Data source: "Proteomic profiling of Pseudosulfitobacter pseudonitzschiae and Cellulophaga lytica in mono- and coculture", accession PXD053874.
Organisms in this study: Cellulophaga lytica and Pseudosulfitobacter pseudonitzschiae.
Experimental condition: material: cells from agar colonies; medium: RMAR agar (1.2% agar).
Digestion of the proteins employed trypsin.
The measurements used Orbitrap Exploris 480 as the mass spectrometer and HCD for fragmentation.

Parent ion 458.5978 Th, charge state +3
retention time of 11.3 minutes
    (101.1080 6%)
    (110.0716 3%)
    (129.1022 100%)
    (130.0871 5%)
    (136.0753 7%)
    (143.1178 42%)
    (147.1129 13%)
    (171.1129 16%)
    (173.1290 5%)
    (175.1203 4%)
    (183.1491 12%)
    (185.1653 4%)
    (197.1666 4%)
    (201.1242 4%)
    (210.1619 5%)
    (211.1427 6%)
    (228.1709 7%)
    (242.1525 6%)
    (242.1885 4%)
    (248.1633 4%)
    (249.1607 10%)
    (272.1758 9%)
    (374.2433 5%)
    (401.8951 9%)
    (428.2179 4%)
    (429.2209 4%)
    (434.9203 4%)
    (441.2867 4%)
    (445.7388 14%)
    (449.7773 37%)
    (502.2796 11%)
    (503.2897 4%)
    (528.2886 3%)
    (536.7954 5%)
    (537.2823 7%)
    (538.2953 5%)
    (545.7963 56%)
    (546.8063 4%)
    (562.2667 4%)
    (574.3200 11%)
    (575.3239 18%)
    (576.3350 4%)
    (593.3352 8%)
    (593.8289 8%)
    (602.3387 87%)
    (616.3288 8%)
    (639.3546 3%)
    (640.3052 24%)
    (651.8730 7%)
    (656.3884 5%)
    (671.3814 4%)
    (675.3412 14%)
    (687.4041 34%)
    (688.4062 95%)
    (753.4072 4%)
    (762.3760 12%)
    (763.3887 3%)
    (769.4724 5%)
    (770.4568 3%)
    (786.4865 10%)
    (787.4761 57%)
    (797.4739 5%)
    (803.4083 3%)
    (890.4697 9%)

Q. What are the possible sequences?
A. AVISLKNDRETK (confidence 99%)

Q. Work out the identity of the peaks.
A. 101.11 Imm-K, 129.10 y1-H2O, 130.09 y1-NH3, 143.12 a2, 147.11 y1, 171.11 b2, 248.16 y2, 401.90 y10^3+, 434.92 y11^3+, 445.74 y7^2+, 502.28 y8^2+, 536.80 y9-H2O^2+, 537.28 y9-NH3^2+, 545.80 y9^2+, 593.34 y10-H2O^2+, 593.83 y10-NH3^2+, 602.34 y10^2+, 651.87 y11^2+, 762.38 y6, 890.47 y7